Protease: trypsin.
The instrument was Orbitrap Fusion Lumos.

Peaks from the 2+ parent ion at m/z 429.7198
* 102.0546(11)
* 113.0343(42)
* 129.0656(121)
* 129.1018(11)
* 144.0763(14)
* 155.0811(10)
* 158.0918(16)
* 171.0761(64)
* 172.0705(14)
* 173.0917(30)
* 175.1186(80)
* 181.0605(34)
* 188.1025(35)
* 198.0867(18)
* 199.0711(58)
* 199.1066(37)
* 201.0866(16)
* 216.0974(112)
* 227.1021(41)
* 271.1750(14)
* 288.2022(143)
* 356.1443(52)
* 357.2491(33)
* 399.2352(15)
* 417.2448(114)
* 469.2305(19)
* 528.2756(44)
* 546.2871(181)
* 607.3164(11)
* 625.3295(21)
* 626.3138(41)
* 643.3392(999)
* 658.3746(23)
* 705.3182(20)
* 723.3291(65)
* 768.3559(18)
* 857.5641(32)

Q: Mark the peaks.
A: {"y1+ +R": 175.1186, "y2+ +L": 288.2022, "y3+ +E": 417.2448, "y4+ +E": 546.2871, "y5+ +P": 643.3392, "b2+ +TN": 216.0974, "y1-NH3+": 158.0918, "y2-NH3+": 271.1750, "y3-H2O+": 399.2352, "y4-H2O+": 528.2756, "y5-H2O+": 625.3295, "y5-NH3+": 626.3138, "b2-H2O+": 198.0867, "b2-NH3+": 199.0711, "a2+": 188.1025, "internal PE-CO": 199.1066, "internal PE": 227.1021, "internal PEE": 356.1443, "internal PEEL": 469.2305, "imm E": 102.0546}

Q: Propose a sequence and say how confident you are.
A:
1. TNPEELR, probability 99%